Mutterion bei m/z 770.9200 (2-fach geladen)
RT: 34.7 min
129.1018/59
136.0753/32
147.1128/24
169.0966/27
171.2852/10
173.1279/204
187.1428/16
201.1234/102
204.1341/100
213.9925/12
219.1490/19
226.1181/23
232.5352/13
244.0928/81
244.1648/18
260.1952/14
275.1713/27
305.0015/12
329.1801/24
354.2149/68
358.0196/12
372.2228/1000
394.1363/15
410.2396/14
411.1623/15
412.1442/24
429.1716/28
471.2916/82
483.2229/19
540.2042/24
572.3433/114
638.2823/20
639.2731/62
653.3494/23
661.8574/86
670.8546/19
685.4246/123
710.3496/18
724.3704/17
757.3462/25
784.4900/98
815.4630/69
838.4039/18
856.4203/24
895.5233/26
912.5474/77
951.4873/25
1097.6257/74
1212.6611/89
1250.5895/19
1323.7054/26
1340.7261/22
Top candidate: TVQDGQQVLTVPAGK
Certainty: 99%
Calculated mass: 1539.8257 Da | Mass error: -0.1 ppm | Cleavages seen: 12 of 14 | Measured neutral mass: 1539.825 Da | Order taken from the database: T1-V2, G5-Q6
Fragment annotation: y1-H2O 129.1018; y1 147.1128; internal-PA 169.0966; a2 173.1279; b2 201.1234; y2 204.1341; internal-PAG 226.1181; internal-QD 244.0928; y3 275.1713; b3 329.1801; y4-H2O 354.2149; y4 372.2228; internal-QDGQ 429.1716; y5 471.2916; b5-H2O 483.2229; y6 572.3433; y13-H2O 2+ 661.8574; y13 2+ 670.8546; y7 685.4246; b7 757.3462; y8 784.4900; b8-H2O 838.4039; b8 856.4203; y9-NH3 895.5233; y9 912.5474; b9-H2O 951.4873; y11 1097.6257; y12 1212.6611; y13-NH3 1323.7054; y13 1340.7261

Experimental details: The sample originates from Homo sapiens. Fragmentation: HCD.